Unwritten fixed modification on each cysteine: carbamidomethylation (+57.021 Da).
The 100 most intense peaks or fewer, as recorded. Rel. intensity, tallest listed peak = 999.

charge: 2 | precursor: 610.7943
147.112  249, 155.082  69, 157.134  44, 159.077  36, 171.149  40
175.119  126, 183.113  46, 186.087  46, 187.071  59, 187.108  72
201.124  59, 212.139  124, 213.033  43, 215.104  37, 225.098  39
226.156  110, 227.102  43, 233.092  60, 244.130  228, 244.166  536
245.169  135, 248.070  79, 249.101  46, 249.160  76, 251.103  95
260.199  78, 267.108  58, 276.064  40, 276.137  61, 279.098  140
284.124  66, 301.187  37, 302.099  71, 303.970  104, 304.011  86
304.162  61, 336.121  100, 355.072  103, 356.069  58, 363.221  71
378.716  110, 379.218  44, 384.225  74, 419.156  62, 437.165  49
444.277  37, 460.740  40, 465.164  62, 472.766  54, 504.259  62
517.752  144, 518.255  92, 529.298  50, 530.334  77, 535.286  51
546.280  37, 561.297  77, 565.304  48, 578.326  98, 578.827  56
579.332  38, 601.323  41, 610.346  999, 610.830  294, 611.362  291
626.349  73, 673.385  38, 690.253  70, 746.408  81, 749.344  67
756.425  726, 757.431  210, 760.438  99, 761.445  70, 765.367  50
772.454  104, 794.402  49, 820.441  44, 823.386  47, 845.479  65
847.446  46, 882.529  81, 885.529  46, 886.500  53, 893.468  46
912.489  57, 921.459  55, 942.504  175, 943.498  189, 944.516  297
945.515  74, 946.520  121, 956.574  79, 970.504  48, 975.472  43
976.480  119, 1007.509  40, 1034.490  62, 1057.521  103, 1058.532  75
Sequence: YN[Deamidated]GEPELIER
Est. probability: 99%
Modified residues: deamidation on N2; Elemental formula: C53H81N13O20; Calculated mass: 1219.5721 Da; Cleavages seen: 7 of 9; Measured neutral mass: 1219.574 Da
Matched peaks: 175.12 y1; 304.16 y2; 530.33 y4; 756.43 y6; 378.72 y6(2+); 942.50 y8; 1057.52 y9; 279.10 b2; 336.12 b3; 465.16 b4; 251.10 a2; 437.17 a4; 284.12 GEP internal; 302.10 N[Deamidated]GE internal; 379.22 y6(2+) iso1; 757.43 y6 iso1; 1058.53 y9 iso1

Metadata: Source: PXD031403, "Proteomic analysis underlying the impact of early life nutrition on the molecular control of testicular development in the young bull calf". Derived from Bos taurus. Digestion: trypsin. Tandem mass spectra were obtained on Q Exactive by means of HCD fragmentation.